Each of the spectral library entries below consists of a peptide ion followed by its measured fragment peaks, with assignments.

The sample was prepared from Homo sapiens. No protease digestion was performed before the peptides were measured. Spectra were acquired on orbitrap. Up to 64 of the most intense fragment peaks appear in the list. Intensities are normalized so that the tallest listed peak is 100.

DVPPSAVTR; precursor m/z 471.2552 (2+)
70.06 | 7
72.08 | 4 <imm(V)>
74.06 | 3 <imm(T)>
84.05 | 2
84.08 | 1
86.10 | 5
110.07 | 2
112.09 | 1 <imm(R-NH3)>
120.08 | 2
126.06 | 1
129.10 | 2
136.08 | 2
173.13 | 2 <int. VT-CO>
175.12 | 4 <y1>
183.11 | 2 <int. VT-H2O>
185.09 | 1 <int. PS>
187.11 | 12 <a2>
195.11 | 1 <int. PP>
201.12 | 2 <int. VT>
215.10 | 2 <b2>
217.55 | 1
355.20 | 1 <y7-H2O(2+)>
446.27 | 1 <y4>
462.27 | 2
533.30 | 6 <y5>
630.36 | 46 <y6>
649.31 | 1
727.41 | 100 <y7>
Reliability: confident

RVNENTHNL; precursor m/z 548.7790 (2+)
84.08 | 2
86.10 | 2 <imm(L/I)>
87.06 | 3 <imm(N)>
110.07 | 51 <imm(H)>
129.10 | 5
166.05 | 1
187.11 | 2
200.14 | 2
212.09 | 3
218.12 | 2
228.13 | 2 <y2-H2O>
229.12 | 7 <y2-NH3>
239.11 | 2
246.15 | 7 <y2>
252.11 | 4
253.09 | 2
303.20 | 2
366.18 | 1 <y3-NH3>
381.69 | 1
383.21 | 5 <y3>
403.21 | 4
404.20 | 2
461.72 | 1 <y8-H2O(2+)>
483.23 | 26 <b8(2+)>
484.30 | 2
491.19 | 1
499.26 | 4 <b4>
539.77 | 3 <p-H2O(2+)>
613.30 | 9 <b5>
670.33 | 7
686.36 | 13 <a6>
696.34 | 11 <b6-H2O>
714.35 | 47 <b6>
779.40 | 4
806.38 | 13
807.39 | 2
823.42 | 53 <a7>
833.41 | 8 <b7-H2O>
851.41 | 55 <b7>
868.44 | 6
894.45 | 7
904.40 | 3
920.44 | 5
937.46 | 8
948.42 | 13 <b8-NH3>
966.44 | 100
983.47 | 32
1034.52 | 4
1051.53 | 7
1061.53 | 2
1079.53 | 19
1096.55 | 68 <p>
Reliability: confident